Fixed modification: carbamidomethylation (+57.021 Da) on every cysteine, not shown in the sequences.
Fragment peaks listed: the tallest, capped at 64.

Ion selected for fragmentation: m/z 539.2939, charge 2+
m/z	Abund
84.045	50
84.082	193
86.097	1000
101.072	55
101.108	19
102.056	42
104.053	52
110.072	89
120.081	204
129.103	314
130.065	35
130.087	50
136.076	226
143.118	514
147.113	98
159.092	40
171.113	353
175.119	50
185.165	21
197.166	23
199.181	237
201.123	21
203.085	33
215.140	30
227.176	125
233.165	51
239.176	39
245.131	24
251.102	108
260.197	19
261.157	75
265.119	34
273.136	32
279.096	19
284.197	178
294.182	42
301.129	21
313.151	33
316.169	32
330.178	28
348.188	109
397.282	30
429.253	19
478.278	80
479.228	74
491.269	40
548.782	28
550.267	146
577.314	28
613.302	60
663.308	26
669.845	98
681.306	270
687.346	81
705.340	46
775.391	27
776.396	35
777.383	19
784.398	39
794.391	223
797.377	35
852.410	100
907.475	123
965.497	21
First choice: AVILMAMSNK
Est. probability: 0.99
Modified residues: none; Calculated monoisotopic mass: 1076.5722 Da; Error: +0.9 ppm; Explained intensity: 68%; Bonds covered: 8 of 9; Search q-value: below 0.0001; Protein match: Glutamine-dependent NAD(+) synthetase (nadE, A0A6L9JPN5); Protein positions: 376-385; Protein's organism: Photorhabdus laumondii
Peak labels: 147.11 y1, 261.16 y2, 348.19 y3, 479.23 y4, 550.27 y5, 681.31 y6, 794.39 y7, 907.48 y8, 171.11 b2, 284.20 b3, 397.28 b4, 129.10 y1-H2O, 130.09 y1-NH3, 330.18 y3-H2O, 143.12 a2, 199.18 int IL-CO, 203.09 int MA, 227.18 int IL, 245.13 int LM, 316.17 int LMA, 429.25 int ILMA, 84.08 imm(K-NH3), 86.10 imm(L/I), 101.11 imm(K), 104.05 imm(M)

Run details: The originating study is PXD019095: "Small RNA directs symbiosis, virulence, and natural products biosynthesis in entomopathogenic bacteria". Origin (species): Photorhabdus laumondii. enzyme=trypsin. Acquired on Q Exactive.